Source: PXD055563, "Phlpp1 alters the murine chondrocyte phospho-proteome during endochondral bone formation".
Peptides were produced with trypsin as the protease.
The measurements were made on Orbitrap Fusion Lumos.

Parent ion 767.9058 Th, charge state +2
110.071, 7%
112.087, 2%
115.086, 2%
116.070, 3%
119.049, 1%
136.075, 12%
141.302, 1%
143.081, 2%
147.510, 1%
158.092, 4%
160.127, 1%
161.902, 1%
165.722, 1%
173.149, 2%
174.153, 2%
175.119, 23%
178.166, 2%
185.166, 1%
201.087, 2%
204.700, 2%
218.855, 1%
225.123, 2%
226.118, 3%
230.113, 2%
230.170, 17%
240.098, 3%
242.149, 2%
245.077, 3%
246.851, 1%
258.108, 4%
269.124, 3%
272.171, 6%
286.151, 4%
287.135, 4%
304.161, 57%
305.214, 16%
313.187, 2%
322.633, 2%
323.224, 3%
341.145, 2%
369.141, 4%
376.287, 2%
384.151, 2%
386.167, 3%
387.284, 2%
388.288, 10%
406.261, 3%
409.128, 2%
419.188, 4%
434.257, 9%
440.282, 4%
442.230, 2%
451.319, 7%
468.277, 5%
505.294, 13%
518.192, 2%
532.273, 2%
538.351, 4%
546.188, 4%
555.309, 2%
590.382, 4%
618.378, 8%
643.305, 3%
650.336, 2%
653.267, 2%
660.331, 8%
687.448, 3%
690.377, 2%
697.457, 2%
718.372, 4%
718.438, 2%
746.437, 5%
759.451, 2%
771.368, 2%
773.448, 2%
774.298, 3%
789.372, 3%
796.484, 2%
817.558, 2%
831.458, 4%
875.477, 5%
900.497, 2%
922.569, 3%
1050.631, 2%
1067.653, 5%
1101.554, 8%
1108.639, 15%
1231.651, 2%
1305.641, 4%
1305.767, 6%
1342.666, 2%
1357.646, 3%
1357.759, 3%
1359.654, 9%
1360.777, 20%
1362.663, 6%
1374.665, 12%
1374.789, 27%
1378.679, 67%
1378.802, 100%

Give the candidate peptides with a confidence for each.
{"[TMTpro]-EALQEQLDER": "firm"}

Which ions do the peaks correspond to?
{"imm. R-NH3": 112.087, "y1-NH3": 158.092, "y1": 175.119, "y2-H2O": 286.151, "y2-NH3": 287.135, "y2": 304.161, "whole tag": 305.214, "internal ALQ": 313.187, "internal QEQ": 386.167, "a1": 406.261, "y3": 419.188, "b1": 434.257, "internal ALQE": 442.230, "b2": 505.294, "y4": 532.273, "a3": 590.382, "b3": 618.378, "y5-NH3": 643.305, "y5": 660.331, "a4": 718.438, "b4": 746.437, "y6-H2O": 771.368, "y6": 789.372, "b5": 875.477, "y9": 1101.554, "b8": 1231.651}